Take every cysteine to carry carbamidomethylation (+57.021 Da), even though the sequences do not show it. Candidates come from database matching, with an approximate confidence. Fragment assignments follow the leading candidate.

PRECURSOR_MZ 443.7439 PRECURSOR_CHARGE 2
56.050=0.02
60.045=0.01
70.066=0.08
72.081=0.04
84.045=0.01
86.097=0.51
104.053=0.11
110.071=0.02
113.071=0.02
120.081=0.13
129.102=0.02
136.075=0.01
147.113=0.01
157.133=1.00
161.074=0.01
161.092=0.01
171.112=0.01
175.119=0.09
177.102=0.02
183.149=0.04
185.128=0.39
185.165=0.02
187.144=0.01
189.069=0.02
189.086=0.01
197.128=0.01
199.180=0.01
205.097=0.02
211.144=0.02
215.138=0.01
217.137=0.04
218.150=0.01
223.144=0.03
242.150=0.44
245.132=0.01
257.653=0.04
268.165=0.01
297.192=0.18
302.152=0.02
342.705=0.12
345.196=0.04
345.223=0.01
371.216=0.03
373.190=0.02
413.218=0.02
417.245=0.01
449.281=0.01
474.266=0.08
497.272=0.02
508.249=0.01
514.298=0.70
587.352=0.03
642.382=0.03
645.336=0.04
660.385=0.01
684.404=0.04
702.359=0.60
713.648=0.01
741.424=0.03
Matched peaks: 175.119: y1, 417.245: y3, 514.298: y4, 257.653: y4++, 645.336: y5, 702.359: y6, 185.128: b2, 242.150: b3, 373.190: b4, 497.272: y4-NH3, 157.133: a2, 345.196: a4, 161.074: internal GM-CO, 171.112: internal LG, 183.149: internal PL-CO, 189.069: internal GM, 211.144: internal PL, 302.152: internal LGM, 70.066: imm(P), 84.045: imm(E-H2O), 86.097: imm(L/I), 104.053: imm(M)
Leading candidate: ALGMPLER - high
Mods: none
Formula: C38H67N11O11S
Error: -1.1 ppm
Cleavages seen: 5 of 7
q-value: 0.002
Protein match: Citrate synthase (CNAG_00061, J9VHV5)
Protein positions: 441-448
Species: Cryptococcus neoformans
Measured neutral mass: 885.473 Da

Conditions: Sampled organism(s): Cryptococcus neoformans VNI. Sample conditions: strain: clinical isolate 2807 (VNI); material: cytoplasmic protein extract of yeast cells; medium: minimal medium. The digestion used trypsin. Instrument: Q Exactive HF.